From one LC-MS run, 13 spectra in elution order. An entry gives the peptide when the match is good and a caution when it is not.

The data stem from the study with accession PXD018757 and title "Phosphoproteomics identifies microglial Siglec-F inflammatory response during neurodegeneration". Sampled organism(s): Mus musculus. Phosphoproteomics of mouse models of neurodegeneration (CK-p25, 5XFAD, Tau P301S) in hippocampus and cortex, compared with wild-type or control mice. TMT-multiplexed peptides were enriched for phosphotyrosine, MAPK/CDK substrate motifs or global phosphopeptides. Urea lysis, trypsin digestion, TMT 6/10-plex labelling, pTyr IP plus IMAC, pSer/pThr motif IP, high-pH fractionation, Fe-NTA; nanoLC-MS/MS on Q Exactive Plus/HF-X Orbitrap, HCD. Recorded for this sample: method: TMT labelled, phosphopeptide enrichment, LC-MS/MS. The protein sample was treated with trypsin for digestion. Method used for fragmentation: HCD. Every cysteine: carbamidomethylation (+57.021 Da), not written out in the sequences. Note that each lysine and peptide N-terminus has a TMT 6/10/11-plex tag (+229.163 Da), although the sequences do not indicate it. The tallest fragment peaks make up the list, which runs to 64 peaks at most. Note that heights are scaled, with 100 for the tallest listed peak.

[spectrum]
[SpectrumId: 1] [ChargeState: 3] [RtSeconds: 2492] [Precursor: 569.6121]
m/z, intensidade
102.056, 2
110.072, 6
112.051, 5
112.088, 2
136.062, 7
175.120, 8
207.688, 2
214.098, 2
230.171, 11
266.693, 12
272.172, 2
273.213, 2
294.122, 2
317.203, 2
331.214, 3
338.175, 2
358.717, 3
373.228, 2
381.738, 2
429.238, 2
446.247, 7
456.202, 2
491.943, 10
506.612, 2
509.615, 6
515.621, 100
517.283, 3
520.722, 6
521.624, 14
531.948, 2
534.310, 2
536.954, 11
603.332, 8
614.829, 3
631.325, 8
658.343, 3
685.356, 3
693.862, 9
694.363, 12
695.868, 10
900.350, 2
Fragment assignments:
m/z 175.120: y1+ +R
m/z 266.693: y2++ +K
m/z 331.214: y3++ +E
m/z 381.738: y4++ +T
m/z 317.203: b1+ +S
m/z 446.247: b2+ +E
m/z 517.283: b3+ +A
m/z 631.325: b4+ +N
m/z 373.228: y4-NH3++
m/z 603.332: a4+
m/z 536.954: p-H3PO4+++
m/z 102.056: imm(E)
m/z 112.088: imm(R-NH3)
m/z 230.171: whole tag
Peptide: SEANM[Oxidation]S[Phospho]TEKR
P(correct): 90%
Close rivals: SEANM[Oxidation]ST[Phospho]EKR (10%)
The fragments leave the site open.
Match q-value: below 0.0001 | Order not fixed by the main ion series: M5-S6

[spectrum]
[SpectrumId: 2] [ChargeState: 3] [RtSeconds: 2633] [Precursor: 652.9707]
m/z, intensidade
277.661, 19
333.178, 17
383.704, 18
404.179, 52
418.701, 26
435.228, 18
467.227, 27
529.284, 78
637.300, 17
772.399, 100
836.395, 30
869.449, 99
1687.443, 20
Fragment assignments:
m/z 637.300: y5+
Peptide: MMY[Phospho]LTTRNAEFDR
P(correct): 35%
Close rivals: MMYLTT[Phospho]RNAEFDR (15%); MMYLT[Phospho]TRNAEFDR (5%)
The fragments leave the site open.

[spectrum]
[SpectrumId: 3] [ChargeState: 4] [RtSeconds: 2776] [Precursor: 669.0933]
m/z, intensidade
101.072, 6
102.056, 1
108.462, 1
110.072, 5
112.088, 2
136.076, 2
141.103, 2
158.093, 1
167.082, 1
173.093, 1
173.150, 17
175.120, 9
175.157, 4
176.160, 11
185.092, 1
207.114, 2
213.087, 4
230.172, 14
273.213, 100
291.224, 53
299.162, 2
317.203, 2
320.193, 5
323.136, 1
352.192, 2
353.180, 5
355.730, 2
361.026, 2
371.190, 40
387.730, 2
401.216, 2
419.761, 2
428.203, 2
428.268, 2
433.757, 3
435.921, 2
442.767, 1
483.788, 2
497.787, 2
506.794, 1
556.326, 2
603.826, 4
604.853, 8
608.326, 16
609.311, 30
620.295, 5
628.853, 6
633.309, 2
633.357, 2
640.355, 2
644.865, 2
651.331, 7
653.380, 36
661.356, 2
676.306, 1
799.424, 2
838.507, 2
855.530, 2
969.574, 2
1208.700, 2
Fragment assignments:
m/z 175.120: y1+ +R
m/z 401.216: y3+ +PE
m/z 855.530: y5+ +PK
m/z 428.268: y5++
m/z 969.574: y6+ +N
m/z 556.326: y8++ +AA
m/z 1208.700: y9+ +P
m/z 604.853: y9++
m/z 653.380: y10++ +P
m/z 435.921: y10+++
m/z 158.093: y1-NH3+
m/z 838.507: y5-NH3+
m/z 644.865: y10-NH3++
m/z 352.192: b4-H3PO4++
m/z 676.306: b9-NH3++
m/z 101.072: imm(Q)
m/z 102.056: imm(E)
m/z 112.088: imm(R-NH3)
m/z 230.172: whole tag
Peptide: RTM[Oxidation]S[Phospho]VQQPDPPAANPKPER
P(correct): 65%
Close rivals: RT[Phospho]M[Oxidation]SVQQPDPPAANPKPER (25%)
The fragments leave the site open.

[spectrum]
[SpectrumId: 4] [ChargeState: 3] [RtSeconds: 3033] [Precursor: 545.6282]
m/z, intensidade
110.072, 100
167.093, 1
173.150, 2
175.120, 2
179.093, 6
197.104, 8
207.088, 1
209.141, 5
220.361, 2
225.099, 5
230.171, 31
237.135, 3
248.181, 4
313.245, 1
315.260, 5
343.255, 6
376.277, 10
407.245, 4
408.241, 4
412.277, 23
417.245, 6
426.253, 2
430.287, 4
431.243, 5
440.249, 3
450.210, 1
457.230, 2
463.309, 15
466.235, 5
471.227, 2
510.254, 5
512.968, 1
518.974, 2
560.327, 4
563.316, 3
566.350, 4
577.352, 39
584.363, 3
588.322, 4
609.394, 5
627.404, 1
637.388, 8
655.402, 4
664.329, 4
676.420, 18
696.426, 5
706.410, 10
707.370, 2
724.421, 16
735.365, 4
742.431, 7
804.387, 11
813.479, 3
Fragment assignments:
m/z 376.277: y1+ +K
m/z 463.309: y2+ +S
m/z 577.352: y3+ +N
m/z 676.420: y4+ +V
m/z 813.479: y5+ +H
m/z 407.245: y5++
m/z 563.316: y9++
m/z 343.255: b1+ +I
m/z 510.254: b2+ +S[Phospho]
m/z 664.329: b4+ +PG
m/z 735.365: b5+ +A
m/z 560.327: y3-NH3+
m/z 412.277: b2-H3PO4+
m/z 566.350: b4-H3PO4+
m/z 637.388: b5-H3PO4+
m/z 724.421: b6-H3PO4+
m/z 804.387: b6-H2O+
m/z 431.243: b7-H3PO4++
m/z 471.227: b7-H2O++
m/z 315.260: a1+
m/z 707.370: a5+
m/z 512.968: p-H3PO4+++
m/z 197.104: int SH-CO
m/z 207.088: int SH-H2O
m/z 209.141: int HV-CO
m/z 225.099: int SH
m/z 237.135: int HV
m/z 450.210: int PGASH
m/z 110.072: imm(H)
m/z 230.171: whole tag
Peptide: IS[Phospho]PGASHVNSK
P(correct): 99%
Close rivals: none in contention
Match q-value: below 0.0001 | Order not fixed by the main ion series: P3-G4

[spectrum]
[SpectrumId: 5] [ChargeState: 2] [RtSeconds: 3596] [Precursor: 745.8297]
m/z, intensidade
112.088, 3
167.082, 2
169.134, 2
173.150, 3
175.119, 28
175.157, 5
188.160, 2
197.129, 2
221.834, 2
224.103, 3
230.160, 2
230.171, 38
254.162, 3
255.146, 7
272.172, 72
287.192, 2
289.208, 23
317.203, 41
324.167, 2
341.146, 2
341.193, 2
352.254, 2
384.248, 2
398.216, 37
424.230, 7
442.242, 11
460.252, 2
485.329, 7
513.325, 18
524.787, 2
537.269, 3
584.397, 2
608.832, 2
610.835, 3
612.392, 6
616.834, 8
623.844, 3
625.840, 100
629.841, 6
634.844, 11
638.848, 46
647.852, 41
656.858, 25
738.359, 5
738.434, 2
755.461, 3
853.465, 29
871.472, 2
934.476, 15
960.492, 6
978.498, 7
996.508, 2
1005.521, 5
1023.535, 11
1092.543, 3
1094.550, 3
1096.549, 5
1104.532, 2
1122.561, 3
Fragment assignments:
m/z 175.119: y1+ +R
m/z 272.172: y2+ +P
m/z 317.203: b1+ +S
m/z 513.325: b3+ +PV
m/z 612.392: b4+ +V
m/z 254.162: y2-H2O+
m/z 255.146: y2-NH3+
m/z 341.193: y3-H3PO4+
m/z 442.242: y4-H3PO4+
m/z 738.434: b6-H3PO4+
m/z 853.465: b7-H3PO4+
m/z 289.208: a1+
m/z 485.329: a3+
m/z 584.397: a4+
m/z 112.088: imm(R-NH3)
m/z 230.171: whole tag
Peptide: SPVVS[Phospho]GDTS[Phospho]PR
P(correct): 98%
Close rivals: none in contention
Order not fixed by the main ion series: P2-V3, S5-S9

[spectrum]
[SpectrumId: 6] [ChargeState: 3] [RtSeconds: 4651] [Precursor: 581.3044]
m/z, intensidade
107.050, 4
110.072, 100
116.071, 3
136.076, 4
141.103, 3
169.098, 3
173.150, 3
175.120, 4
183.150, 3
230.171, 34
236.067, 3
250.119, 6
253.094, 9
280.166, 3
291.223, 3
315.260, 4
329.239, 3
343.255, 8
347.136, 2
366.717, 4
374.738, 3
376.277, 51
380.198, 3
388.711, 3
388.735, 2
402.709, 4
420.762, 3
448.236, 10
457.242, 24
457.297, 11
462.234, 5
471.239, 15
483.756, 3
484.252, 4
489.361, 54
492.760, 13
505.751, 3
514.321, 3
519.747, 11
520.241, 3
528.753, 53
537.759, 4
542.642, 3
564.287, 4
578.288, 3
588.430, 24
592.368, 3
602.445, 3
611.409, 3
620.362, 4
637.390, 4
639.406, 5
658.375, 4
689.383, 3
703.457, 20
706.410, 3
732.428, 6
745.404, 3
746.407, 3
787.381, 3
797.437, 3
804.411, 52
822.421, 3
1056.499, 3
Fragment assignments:
m/z 376.277: y1+ +K
m/z 489.361: y2+ +I
m/z 588.430: y3+ +V
m/z 703.457: y4+ +D
m/z 420.762: y5++ +H
m/z 343.255: b1+ +L
m/z 457.297: b2+ +N
m/z 620.362: b3+ +Y
m/z 689.383: b4-H3PO4+
m/z 804.411: b5-H3PO4+
m/z 471.239: b6-H3PO4++
m/z 1056.499: b7-H3PO4+
m/z 528.753: b7-H3PO4++
m/z 578.288: b8-H3PO4++
m/z 315.260: a1+
m/z 592.368: a3+
m/z 253.094: int DH
m/z 110.072: imm(H)
m/z 136.076: imm(Y)
m/z 230.171: whole tag
Peptide: LNYS[Phospho]DHDVIK
P(correct): 99%
Close rivals: none in contention
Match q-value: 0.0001 | Order not fixed by the main ion series: S4-D5

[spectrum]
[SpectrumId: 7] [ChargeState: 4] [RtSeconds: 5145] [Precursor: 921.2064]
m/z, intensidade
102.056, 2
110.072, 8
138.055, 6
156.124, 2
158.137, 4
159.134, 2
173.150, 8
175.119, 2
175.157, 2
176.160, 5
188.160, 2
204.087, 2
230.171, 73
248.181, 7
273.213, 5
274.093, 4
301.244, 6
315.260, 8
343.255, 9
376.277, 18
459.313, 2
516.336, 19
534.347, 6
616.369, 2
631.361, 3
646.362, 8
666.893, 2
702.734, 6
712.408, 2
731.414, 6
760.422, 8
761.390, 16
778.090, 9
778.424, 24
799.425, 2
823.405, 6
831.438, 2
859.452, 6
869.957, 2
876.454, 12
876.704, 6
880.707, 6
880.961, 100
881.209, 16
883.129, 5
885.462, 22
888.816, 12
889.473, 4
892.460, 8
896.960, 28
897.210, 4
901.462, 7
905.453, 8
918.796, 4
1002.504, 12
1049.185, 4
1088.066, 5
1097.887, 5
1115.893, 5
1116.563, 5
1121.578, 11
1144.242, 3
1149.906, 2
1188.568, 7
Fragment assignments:
m/z 376.277: y1+ +K
m/z 343.255: b1+ +L
m/z 646.362: b4+ +STD
m/z 761.390: b5+ +D
m/z 616.369: b7++ +LK
m/z 666.893: b8++ +T
m/z 731.414: b9++ +E
m/z 799.425: b15+++
m/z 459.313: y2-H3PO4+
m/z 516.336: y3-H3PO4+
m/z 631.361: y4-H3PO4+
m/z 831.438: y6-H3PO4+
m/z 1002.504: y8-H3PO4+
m/z 1188.568: y10-H3PO4+
m/z 315.260: a1+
m/z 102.056: imm(E)
m/z 230.171: whole tag
Peptide: LSTDDLKTEEEGKM[Oxidation]DGEGNAEDGT[Phospho]K
P(correct): 99%
Close rivals: none in contention
Order not fixed by the main ion series: S2-D4, L6-K7, E10-D15, G16-T24

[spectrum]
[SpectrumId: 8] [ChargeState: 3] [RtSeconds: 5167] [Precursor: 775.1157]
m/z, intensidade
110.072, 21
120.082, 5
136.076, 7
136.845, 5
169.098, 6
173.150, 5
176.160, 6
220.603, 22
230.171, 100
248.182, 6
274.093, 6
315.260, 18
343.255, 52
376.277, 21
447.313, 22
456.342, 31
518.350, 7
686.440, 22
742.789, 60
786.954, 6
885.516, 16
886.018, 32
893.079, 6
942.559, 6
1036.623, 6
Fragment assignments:
m/z 376.277: y1+ +K
m/z 447.313: y2+ +A
m/z 518.350: y3+ +A
m/z 686.440: y5+ +PA
m/z 343.255: b1+ +I
m/z 456.342: b2+ +I
m/z 885.516: y14-H3PO4++
m/z 315.260: a1+
m/z 230.171: whole tag
m/z 886.018: y14-H3PO4++ iso1
Peptide: IIPTS[Phospho]ASKTEAPAAAK
P(correct): 35%
Close rivals: IIPT[Phospho]SASKTEAPAAAK (20%); IIPTSAS[Phospho]KTEAPAAAK (20%); IIPTSASKT[Phospho]EAPAAAK (15%)
The fragments leave the site open.

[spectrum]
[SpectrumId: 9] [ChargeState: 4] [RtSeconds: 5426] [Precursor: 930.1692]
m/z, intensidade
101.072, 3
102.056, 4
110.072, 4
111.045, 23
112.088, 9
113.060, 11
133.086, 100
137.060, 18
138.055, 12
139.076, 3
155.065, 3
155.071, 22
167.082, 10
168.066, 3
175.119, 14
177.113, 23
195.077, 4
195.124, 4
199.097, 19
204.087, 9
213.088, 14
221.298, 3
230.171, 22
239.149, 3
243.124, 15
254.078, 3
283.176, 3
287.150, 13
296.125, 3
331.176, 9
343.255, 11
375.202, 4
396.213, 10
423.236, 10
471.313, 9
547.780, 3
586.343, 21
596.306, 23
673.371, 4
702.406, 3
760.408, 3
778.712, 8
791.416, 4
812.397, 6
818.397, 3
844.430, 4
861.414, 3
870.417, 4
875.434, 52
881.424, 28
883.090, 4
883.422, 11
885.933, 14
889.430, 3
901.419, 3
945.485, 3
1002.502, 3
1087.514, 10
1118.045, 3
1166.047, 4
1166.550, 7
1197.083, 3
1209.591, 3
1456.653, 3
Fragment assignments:
m/z 175.119: y1+ +R
m/z 423.236: y3+ +FT
m/z 791.416: y6+ +PRD
m/z 396.213: y6++
m/z 343.255: b1+ +L
m/z 471.313: b2+ +Q
m/z 586.343: b3+ +D
m/z 673.371: b4+ +S
m/z 760.408: b5+ +S
m/z 875.434: b6+ +D
m/z 1087.514: b8+ +PD
m/z 547.780: y9-H3PO4++
m/z 596.306: y10-H3PO4++
m/z 1166.047: b20-H3PO4++
m/z 331.176: int SSR
m/z 101.072: imm(Q)
m/z 102.056: imm(E)
m/z 110.072: imm(H)
m/z 112.088: imm(R-NH3)
m/z 230.171: whole tag
m/z 1166.550: b20-H3PO4++ iso1
Peptide: LQDSSDPDTGSEEEVSSRLS[Phospho]PPHS[Phospho]PRDFTR
P(correct): 55%
Close rivals: LQDSSDPDTGSEEEVS[Phospho]SRLSPPHS[Phospho]PRDFTR (10%); LQDSSDPDTGSEEEVSS[Phospho]RLSPPHS[Phospho]PRDFTR (10%)
The fragments leave the site open.

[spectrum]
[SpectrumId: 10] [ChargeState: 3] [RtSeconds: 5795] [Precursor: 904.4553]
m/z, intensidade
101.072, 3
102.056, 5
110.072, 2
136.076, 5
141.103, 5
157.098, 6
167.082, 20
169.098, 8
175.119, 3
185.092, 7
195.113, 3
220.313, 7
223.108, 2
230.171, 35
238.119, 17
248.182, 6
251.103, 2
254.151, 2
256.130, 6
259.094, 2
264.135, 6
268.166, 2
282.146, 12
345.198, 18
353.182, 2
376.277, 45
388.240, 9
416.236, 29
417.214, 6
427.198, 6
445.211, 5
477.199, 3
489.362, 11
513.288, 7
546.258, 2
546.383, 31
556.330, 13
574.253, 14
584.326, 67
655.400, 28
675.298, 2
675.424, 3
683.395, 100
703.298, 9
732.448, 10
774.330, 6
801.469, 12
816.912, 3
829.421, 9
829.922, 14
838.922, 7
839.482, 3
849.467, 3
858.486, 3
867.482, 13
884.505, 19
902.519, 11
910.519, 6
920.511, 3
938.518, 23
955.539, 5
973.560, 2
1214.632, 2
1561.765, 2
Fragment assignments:
m/z 376.277: y1+ +K
m/z 489.362: y2+ +L
m/z 546.383: y3+ +G
m/z 675.424: y4+ +E
m/z 732.448: y5+ +G
m/z 345.198: b1+ +D
m/z 416.236: b2+ +A
m/z 513.288: b3+ +P
m/z 584.326: b4+ +A
m/z 683.395: b5+ +V
m/z 867.482: b7+ +PS
m/z 938.518: b8+ +A
m/z 801.469: y6-H3PO4+
m/z 902.519: y7-H3PO4+
m/z 973.560: y8-H3PO4+
m/z 849.467: b7-H2O+
m/z 920.511: b8-H2O+
m/z 388.240: a2+
m/z 556.330: a4+
m/z 655.400: a5+
m/z 839.482: a7+
m/z 910.519: a8+
m/z 141.103: int AP-CO
m/z 157.098: int PS-CO
m/z 167.082: int PS-H2O
m/z 169.098: int AP
m/z 185.092: int PS
m/z 195.113: int PP
m/z 223.108: int SY-CO
m/z 238.119: int PSA-H2O
m/z 251.103: int SY
m/z 256.130: int PSA
m/z 259.094: int EE
m/z 264.135: int PPS-H2O
m/z 268.166: int PAV
m/z 282.146: int PPS
m/z 353.182: int PSAP
m/z 445.211: int PPSY
m/z 477.199: int PSYE
m/z 574.253: int PPSYE
m/z 703.298: int PPSYEE
m/z 102.056: imm(E)
m/z 136.076: imm(Y)
m/z 230.171: whole tag
Peptide: DAPAVPSAPPSYEEATS[Phospho]GEGLK
P(correct): 85%
Close rivals: none in contention
Order not fixed by the main ion series: P6-S7, P9-S17

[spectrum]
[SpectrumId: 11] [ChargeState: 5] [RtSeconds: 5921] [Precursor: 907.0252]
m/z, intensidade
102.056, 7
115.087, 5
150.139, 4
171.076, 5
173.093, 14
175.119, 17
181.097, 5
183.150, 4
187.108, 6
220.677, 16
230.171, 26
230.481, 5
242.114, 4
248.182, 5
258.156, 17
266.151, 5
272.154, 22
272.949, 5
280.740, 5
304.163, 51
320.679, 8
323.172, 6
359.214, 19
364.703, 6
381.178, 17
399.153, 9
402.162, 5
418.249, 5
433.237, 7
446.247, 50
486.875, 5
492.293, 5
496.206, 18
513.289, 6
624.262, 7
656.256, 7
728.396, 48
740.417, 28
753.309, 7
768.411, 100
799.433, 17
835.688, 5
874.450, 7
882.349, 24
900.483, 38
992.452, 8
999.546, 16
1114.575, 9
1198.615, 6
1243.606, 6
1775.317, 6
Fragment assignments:
m/z 175.119: y1+ +R
m/z 304.163: y2+ +E
m/z 728.396: y6+
m/z 364.703: y6++
m/z 799.433: y7+ +A
m/z 900.483: y8+ +T
m/z 999.546: y9+ +V
m/z 1114.575: y10+ +D
m/z 359.214: b1+ +E
m/z 446.247: b2+ +S
m/z 768.411: b5+ +PPQ
m/z 402.162: y3-NH3+
m/z 418.249: a2+
m/z 740.417: a5+
m/z 173.093: int TA
m/z 242.114: int PGS
m/z 266.151: int PPA
m/z 323.172: int PPQ
m/z 381.178: int PPAD
m/z 399.153: int PADD
m/z 496.206: int PPADD
m/z 102.056: imm(E)
m/z 230.171: whole tag
Peptide: ESPPQPPADDGAEEPGSETSDAKST[Phospho]PTAEDVTAPLVDER
P(correct): 45%
Close rivals: ESPPQPPADDGAEEPGSETSDAKS[Phospho]TPTAEDVTAPLVDER (10%); ESPPQPPADDGAEEPGS[Phospho]ETSDAKSTPTAEDVTAPLVDER (10%); ESPPQPPADDGAEEPGSETS[Phospho]DAKSTPTAEDVTAPLVDER (10%)
The fragments leave the site open.

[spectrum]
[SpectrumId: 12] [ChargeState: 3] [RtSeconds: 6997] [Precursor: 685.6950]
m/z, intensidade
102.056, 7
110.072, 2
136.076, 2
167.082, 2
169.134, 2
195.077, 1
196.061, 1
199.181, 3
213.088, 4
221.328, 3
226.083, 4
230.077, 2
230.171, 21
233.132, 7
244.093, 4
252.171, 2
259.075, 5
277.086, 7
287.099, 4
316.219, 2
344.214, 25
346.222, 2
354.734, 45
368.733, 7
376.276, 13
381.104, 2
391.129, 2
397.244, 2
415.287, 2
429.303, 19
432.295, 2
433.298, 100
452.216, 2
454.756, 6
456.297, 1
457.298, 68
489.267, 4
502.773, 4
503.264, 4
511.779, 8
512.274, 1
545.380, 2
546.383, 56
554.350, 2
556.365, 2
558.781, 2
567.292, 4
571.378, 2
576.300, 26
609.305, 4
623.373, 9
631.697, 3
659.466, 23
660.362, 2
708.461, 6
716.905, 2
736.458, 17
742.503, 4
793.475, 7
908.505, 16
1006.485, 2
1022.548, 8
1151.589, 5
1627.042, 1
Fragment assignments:
m/z 376.276: y1+ +K
m/z 433.298: y2+ +G
m/z 546.383: y3+ +I
m/z 659.466: y4+ +L
m/z 344.214: b1+ +N
m/z 457.298: b2+ +L
m/z 554.350: b3+ +P
m/z 1006.485: b7+
m/z 415.287: y2-H2O+
m/z 742.503: y5-CH4SO+
m/z 623.373: b4-H3PO4+
m/z 736.458: b5-H3PO4+
m/z 793.475: b6-H3PO4+
m/z 908.505: b7-H3PO4+
m/z 1022.548: b8-H3PO4+
m/z 1151.589: b9-H3PO4+
m/z 316.219: a1+
m/z 429.303: a2+
m/z 226.083: int NE-H2O
m/z 230.077: int DN
m/z 244.093: int NE
m/z 259.075: int EM[Oxidation]-H2O
m/z 277.086: int EM[Oxidation]
m/z 287.099: int GDN
m/z 391.129: int NEM[Oxidation]
m/z 102.056: imm(E)
m/z 230.171: whole tag
Peptide: NLPS[Phospho]LGDNEM[Oxidation]LIGK
P(correct): 99%
Close rivals: none in contention
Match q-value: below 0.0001 | Order not fixed by the main ion series: S4-D7, N8-M10

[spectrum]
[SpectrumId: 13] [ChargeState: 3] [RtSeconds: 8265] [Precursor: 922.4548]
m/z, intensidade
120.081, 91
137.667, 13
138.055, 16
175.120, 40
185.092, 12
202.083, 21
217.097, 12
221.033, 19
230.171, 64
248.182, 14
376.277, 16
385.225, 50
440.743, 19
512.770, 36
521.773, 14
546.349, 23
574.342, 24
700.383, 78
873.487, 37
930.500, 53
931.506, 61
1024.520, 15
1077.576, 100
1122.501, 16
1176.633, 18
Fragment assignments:
m/z 175.120: y1+ +R
m/z 873.487: y8+
m/z 930.500: y9+ +G
m/z 1077.576: y10+ +F
m/z 1176.633: y11+ +V
m/z 574.342: b4+
m/z 700.383: b6-H3PO4+
m/z 1122.501: b10-H2O+
m/z 546.349: a4+
m/z 185.092: int PS
m/z 202.083: int NS
m/z 120.081: imm(F)
m/z 230.171: whole tag
m/z 931.506: y9+ iso1
Peptide: SSGLGS[Phospho]PTGSFNSTVFGPSSLNSLR
P(correct): 85%
Close rivals: none in contention
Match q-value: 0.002 | Order not fixed by the main ion series: S1-L4, G5-T14, P18-L24